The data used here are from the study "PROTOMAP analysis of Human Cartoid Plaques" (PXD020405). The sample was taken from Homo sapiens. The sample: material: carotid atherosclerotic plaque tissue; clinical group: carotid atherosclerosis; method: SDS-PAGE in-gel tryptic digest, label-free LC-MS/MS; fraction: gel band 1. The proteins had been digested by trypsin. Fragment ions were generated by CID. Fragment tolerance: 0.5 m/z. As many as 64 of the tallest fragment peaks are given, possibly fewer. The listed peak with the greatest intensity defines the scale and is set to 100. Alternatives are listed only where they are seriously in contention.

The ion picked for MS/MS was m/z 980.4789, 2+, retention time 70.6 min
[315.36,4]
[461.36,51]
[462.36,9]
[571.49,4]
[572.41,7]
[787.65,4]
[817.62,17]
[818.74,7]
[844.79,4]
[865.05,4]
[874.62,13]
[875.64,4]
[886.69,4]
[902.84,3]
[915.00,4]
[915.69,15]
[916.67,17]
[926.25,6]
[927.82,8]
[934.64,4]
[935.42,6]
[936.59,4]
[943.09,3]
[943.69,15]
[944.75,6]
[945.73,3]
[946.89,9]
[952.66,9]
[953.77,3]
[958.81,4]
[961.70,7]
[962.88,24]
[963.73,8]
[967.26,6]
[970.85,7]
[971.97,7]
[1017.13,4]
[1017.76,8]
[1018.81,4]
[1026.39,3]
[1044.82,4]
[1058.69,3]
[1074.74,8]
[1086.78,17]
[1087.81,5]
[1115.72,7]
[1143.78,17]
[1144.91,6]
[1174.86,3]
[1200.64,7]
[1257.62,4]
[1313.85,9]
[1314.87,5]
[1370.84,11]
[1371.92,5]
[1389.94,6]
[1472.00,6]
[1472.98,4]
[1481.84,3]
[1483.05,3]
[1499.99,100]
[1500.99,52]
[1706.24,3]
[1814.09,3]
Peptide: VRGEESE(cam)VTVGGLEPGC(cam)K [0.60]
Peaks accounted for: 461.36 is y4 | 462.36 is y4 isotope | 571.49 is b5 | 572.41 is y5-H2O | 817.62 is y8 | 818.74 is y8 isotope | 915.69 is a8 | 916.67 is y9 | 943.69 is b8 | 944.75 is b8 isotope | 1017.76 is y10 | 1018.81 is y10 isotope | 1044.82 is b9 | 1115.72 is a10 | 1143.78 is b10 | 1144.91 is b10 isotope | 1200.64 is b11 | 1370.84 is b13 | 1389.94 is y13 | 1472.00 is a14 | 1481.84 is b14-H2O | 1483.05 is b14-NH3 | 1499.99 is b14 | 1500.99 is b14 isotope | 1814.09 is b17